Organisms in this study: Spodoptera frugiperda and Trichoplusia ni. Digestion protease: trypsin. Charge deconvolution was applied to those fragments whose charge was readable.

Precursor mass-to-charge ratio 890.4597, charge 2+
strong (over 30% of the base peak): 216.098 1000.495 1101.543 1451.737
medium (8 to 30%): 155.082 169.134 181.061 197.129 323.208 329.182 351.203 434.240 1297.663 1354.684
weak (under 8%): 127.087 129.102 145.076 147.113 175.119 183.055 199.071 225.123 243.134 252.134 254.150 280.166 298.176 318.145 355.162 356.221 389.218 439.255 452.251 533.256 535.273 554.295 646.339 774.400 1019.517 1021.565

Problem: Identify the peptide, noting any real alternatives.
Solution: SQIPGPVTPEQLEQEK, very strong, 99%

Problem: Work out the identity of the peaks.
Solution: 147.113 y1; 533.256 y4; 646.339 y5; 774.400 y6; 1000.495 y8; 1101.543 y9; 1297.663 y11; 1354.684 y12; 1451.737 y13; 216.098 b2; 329.182 b3; 129.102 y1-H2O; 199.071 b2-NH3; 127.087 int. PG-CO; 155.082 int. PG; 169.134 int. PV-CO; 197.129 int. PV; 225.123 int. LE-H2O; 243.134 int. LE; 252.134 int. PGP; 254.150 int. GPV; 280.166 int. PVT-H2O; 298.176 int. PVT; 351.203 int. PGPV; 355.162 int. PEQ; 452.251 int. PGPVT

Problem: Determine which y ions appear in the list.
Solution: y1, y4, y5, y6, y8, y9, y11, y12 and y13.

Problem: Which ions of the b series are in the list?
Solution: b2 and b3.

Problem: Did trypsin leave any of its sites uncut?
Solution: There are none.

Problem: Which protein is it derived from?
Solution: Ankyrin repeat and zinc finger domain-containing protein 1 (LOC118269295, A0A9R0D517, Spodoptera frugiperda), residues 586 to 601 (not unique: other genes encoding it, 1).